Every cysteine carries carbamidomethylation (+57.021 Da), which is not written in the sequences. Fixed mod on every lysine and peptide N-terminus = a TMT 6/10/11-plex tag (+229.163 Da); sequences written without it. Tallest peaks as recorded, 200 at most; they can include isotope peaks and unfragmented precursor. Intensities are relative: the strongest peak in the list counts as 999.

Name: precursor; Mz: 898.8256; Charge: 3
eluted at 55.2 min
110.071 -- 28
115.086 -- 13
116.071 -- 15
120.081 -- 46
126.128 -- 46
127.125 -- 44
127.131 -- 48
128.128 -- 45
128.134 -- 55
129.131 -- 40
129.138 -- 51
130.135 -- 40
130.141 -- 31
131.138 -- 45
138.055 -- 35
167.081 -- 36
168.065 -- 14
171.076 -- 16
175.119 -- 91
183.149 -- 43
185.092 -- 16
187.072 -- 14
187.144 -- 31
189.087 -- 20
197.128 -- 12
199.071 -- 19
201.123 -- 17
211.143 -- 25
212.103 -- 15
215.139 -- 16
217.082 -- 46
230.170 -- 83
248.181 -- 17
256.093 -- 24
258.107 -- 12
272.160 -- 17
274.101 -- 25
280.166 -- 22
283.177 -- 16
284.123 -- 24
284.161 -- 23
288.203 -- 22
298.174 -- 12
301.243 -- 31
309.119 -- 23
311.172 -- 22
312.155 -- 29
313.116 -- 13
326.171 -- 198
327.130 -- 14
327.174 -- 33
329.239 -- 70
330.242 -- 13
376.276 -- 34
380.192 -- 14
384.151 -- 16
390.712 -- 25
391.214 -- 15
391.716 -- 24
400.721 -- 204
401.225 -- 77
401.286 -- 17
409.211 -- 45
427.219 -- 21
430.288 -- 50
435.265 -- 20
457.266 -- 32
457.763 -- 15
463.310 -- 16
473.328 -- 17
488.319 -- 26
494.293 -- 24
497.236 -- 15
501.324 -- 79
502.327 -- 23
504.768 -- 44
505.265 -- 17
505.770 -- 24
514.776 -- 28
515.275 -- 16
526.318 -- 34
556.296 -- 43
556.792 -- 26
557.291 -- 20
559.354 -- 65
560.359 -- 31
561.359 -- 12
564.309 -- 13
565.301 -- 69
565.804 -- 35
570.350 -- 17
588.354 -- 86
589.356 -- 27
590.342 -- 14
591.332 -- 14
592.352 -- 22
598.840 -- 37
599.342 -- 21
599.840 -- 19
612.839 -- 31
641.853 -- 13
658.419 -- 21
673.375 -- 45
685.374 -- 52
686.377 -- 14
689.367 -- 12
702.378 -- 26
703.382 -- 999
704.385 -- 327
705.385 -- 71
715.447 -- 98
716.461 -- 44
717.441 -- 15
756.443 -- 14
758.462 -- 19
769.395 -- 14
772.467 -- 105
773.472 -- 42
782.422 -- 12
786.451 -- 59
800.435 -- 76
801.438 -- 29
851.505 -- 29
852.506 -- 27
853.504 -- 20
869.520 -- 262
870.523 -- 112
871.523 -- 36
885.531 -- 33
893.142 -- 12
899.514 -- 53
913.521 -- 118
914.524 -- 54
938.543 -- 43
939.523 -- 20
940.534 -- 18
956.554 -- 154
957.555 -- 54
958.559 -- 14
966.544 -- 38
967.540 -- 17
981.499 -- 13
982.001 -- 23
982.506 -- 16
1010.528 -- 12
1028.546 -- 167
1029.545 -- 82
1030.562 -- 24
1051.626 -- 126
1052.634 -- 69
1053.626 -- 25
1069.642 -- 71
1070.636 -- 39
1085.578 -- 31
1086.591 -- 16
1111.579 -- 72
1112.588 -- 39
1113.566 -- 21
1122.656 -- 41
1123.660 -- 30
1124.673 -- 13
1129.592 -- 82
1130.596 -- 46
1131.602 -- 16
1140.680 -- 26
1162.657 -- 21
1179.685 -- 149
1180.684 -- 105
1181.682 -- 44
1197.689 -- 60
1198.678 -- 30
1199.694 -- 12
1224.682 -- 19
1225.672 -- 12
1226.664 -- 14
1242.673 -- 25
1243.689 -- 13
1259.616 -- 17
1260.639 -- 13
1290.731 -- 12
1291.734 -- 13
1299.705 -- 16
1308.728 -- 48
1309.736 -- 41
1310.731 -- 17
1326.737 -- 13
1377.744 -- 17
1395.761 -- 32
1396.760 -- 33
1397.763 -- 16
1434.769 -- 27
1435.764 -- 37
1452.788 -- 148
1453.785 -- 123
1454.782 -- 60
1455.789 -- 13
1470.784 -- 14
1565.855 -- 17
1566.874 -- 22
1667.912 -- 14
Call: not identified
Observed mass: 2693.455 Da

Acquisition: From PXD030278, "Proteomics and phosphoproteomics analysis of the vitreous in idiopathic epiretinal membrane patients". In terms of species, the sample is from Homo sapiens. Sample details: material: vitreous humor. Cleaved with trypsin. Mass spectrometer Orbitrap Exploris 480, fragmentation HCD.